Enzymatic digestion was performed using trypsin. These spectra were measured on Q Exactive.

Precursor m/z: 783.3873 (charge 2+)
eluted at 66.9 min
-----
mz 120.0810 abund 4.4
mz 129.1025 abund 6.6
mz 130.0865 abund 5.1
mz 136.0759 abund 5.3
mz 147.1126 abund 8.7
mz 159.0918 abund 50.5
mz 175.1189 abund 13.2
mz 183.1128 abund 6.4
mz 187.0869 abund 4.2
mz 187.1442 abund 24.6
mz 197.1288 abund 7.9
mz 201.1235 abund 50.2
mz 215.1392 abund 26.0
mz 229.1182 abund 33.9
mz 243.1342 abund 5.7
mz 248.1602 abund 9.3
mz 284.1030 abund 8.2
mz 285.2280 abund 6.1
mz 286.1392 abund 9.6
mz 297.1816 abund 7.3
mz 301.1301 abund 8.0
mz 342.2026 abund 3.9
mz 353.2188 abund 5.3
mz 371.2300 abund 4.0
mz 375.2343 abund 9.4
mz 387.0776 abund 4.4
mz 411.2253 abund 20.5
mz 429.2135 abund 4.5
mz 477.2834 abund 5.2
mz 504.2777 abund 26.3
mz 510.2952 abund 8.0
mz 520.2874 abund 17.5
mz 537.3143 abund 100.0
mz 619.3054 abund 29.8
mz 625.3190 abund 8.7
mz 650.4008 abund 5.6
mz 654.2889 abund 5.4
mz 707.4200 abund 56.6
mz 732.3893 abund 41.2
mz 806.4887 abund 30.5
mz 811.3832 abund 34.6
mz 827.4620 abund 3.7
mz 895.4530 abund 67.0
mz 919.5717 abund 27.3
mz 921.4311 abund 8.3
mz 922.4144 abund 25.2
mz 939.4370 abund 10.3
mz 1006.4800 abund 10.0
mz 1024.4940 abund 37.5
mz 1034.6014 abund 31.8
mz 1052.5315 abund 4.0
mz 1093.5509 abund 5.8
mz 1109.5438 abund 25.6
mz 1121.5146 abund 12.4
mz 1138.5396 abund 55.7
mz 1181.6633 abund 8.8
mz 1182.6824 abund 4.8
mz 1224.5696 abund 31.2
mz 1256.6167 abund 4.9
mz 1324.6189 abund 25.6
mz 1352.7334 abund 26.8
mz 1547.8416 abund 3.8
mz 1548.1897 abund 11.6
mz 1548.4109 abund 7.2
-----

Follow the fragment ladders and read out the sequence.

From precursor m/z 783.3873 and charge 2+, the neutral mass comes to 1564.760 Da.

y series, read from the C-terminus, beginning at water plus a proton (19.018):
y1 147.1126: +128.0948 = K
y2 248.1602: +101.0476 = T
y3 411.2253: +163.0651 = Y
y4 510.2952: +99.0699 = V
y5 625.3190: +115.0238 = D
y? 811.3832: +186.0642 = tentatively W, or A + D, or E + G, order unknown
y? 939.4370: +128.0538 = Q
y? 1052.5315: +113.0945 = L/I
y? 1109.5438: +57.0123 = G
y? 1224.5696: +115.0258 = D
MH+ exceeds the last y ion by 341.20, corresponding to a stretch that the mass alone does not identify

Here is the b series, read from the N-terminus and starting from a proton (1.007):
b2 229.1182: +228.1109 = tentatively D + L/I, or E + V, or M + P, order unknown
b3 342.2026: +113.0844 = L/I

That gives <228.1109>LDGLQ<186.0642>DVYTK; these steps do not settle the rest. Leu and Ile weigh the same, so both are written L.

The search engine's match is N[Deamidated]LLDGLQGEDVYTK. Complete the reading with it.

N[Deamidated]L accounts for the 228.1109 gap (calc. 228.111).
GE accounts for the 186.0642 gap (calc. 186.064).
The peptide's calculated mass is 1564.762 Da.

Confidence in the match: secure
Peaks accounted for: 1138.5396 [b11-NH3] | 201.1235 [a2] | 811.3832 [y7] | 229.1182 [b2] | 1224.5696 [y11] | 1109.5438 [y10] | 922.4144 [y8-NH3] | 411.2253 [y3] | 939.4370 [y8] | 286.1392 [int LDG] | 248.1602 [y2] | 147.1126 [y1] | 625.3190 [y5] | 921.4311 [y8-H2O] | 510.2952 [y4] | 129.1025 [y1-H2O] | 136.0759 [imm Y] | 130.0865 [y1-NH3] | 1052.5315 [y9] | 342.2026 [b3]